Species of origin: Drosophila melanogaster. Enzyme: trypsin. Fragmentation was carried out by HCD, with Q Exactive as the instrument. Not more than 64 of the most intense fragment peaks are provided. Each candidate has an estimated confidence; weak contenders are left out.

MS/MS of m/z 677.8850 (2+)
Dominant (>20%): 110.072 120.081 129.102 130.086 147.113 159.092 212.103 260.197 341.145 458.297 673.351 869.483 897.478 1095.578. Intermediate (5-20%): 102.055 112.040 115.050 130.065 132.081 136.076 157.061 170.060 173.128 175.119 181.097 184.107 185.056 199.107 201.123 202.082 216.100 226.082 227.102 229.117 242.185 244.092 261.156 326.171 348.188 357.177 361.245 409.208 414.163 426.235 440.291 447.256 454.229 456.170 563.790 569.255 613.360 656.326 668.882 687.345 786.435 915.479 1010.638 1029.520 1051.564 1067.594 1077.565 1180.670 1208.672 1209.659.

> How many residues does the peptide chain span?
Its length is 12 residues.

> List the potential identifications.
[+42.0106]-SNTSVRPIPTLK - 99%

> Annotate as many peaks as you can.
  102.055 a1
  129.102 y1-H2O
  130.086 y1-NH3
  147.113 y1
  216.100 a2
  226.082 b2-H2O
  242.185 y2-H2O
  244.092 b2
  260.197 y2
  361.245 y3
  414.163 b4-H2O
  440.291 y4-H2O
  458.297 y4
  613.360 y11++
  668.882 precursor-H2O++
  687.345 b6
  869.483 a8
  897.478 b8
  1010.638 y9
  1077.565 b10-H2O
  1095.578 b10
  1180.670 a11
  1208.672 b11